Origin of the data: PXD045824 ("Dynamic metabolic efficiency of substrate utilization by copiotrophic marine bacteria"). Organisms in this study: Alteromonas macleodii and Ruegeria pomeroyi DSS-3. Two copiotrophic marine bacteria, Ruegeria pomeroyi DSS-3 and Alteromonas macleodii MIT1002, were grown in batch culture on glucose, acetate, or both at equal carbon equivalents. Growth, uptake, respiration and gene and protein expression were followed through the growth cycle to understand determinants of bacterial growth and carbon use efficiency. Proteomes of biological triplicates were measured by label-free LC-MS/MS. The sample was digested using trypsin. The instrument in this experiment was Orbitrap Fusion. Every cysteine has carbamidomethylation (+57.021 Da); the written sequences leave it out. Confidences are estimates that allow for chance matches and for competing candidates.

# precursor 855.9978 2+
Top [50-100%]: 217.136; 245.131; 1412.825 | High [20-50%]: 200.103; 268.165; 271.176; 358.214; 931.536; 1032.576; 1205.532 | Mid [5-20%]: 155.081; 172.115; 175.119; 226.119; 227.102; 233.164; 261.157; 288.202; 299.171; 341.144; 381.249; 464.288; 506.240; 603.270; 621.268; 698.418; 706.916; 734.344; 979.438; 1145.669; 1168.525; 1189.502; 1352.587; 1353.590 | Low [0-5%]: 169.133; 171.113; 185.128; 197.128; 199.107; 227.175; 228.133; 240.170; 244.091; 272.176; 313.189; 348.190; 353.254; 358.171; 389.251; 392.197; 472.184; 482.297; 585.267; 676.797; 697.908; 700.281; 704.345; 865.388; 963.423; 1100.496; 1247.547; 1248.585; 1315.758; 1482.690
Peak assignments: 1412.825 y13 | 931.536 y8 | 271.176 y2-NH3 | 200.103 b3 | 1032.576 y9 | 268.165 int(PGL) | 1145.669 y10 | 175.119 y1 | 706.916 y13(2+) | 381.249 int(PGLL) | 288.202 y2 | 299.171 b4 | 482.297 int(PGLLT) | 697.908 y13-H2O(2+) | 228.133 int(AGV) | 389.251 y3
Hits:
- AAGVPGLLTPFQVATLR 0.99
Chemical formula: C79H131N21O21 | Error: -1.0 ppm | Matched intensity: 38% | Bonds covered: 8 of 16 | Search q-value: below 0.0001 | Source protein: PaaX domain protein (SPO0734, Q5LVG8) | Location: 196-212 | Observed mass: 1709.981 Da | Order taken from the database: A1-G3, P5-L7, P10-A14
Probably mixed in: MLIFPENMLDNMNK/2 at m/z 855.40, with 245.131 b2 | 261.157 y2 | 358.214 b3 | 392.197 y3 | 506.240 y4 | 621.268 y5 | 865.388 y7 | 979.438 y8 | 1205.532 y10